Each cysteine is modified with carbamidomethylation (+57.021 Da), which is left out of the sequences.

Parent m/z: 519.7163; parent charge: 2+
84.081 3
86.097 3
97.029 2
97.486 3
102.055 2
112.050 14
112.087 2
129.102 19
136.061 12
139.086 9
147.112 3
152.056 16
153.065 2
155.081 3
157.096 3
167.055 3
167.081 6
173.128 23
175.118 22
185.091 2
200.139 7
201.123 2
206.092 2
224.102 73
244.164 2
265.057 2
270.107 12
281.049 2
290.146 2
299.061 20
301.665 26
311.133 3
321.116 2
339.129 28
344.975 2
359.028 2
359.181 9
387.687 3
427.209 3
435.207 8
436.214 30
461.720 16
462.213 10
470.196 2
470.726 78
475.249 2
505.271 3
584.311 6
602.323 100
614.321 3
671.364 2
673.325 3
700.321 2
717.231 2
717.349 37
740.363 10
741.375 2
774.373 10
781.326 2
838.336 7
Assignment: S(ph)PGDPSKDR
Conf.: 99%
Mass error: +0.1 ppm; Cleavages seen: 7 of 8; Source protein: Tubulin polymerization-promoting protein (TPPP, F6YD17); Species: Macaca mulatta; Stretches of unproven order: S6-K7
Assigned peaks:
84.081 3 imm K-17
86.097 3 ?
97.029 2 ?
97.486 3 ?
102.055 2 ?
112.050 14 ?
112.087 2 imm R-17
129.102 19 ?
136.061 12 ?
139.086 9 ?
147.112 3 ?
152.056 16 ?
153.065 2 ?
155.081 3 internal-PG
157.096 3 internal-PS-28
167.055 3 ?
167.081 6 b2-98
173.128 23 ?
175.118 22 y1
185.091 2 internal-PS
200.139 7 ?
201.123 2 ?
206.092 2 ?
224.102 73 b3-98
244.164 2 ?
265.057 2 b2
270.107 12 internal-PGD
281.049 2 ?
290.146 2 y2
299.061 20 ?
301.665 26 y5(2+)
311.133 3 ?
321.116 2 ?
339.129 28 b4-98
344.975 2 ?
359.028 2 ?
359.181 9 y6(2+)
387.687 3 y7(2+)
427.209 3 y8-18(2+)
435.207 8 ?
436.214 30 y8(2+)
461.720 16 ?
462.213 10 ?
470.196 2 ?
470.726 78 precursor-98(2+)
475.249 2 ?
505.271 3 y4
584.311 6 y5-18
602.323 100 y5
614.321 3 ?
671.364 2 ?
673.325 3 ?
700.321 2 y6-17
717.231 2 ?
717.349 37 y6
740.363 10 ?
741.375 2 ?
774.373 10 y7
781.326 2 ?
838.336 7 ?

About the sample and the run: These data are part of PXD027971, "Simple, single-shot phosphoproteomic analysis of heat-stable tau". Species in the dataset: Macaca mulatta and Rattus norvegicus. Recorded for this sample: material: dorsolateral prefrontal cortex; time: 15.5 years of age; age group: young; extract: heat-stable fraction, TiO2 phosphopeptide enrichment. For digestion, trypsin was used. Instrument for these spectra: Q Exactive.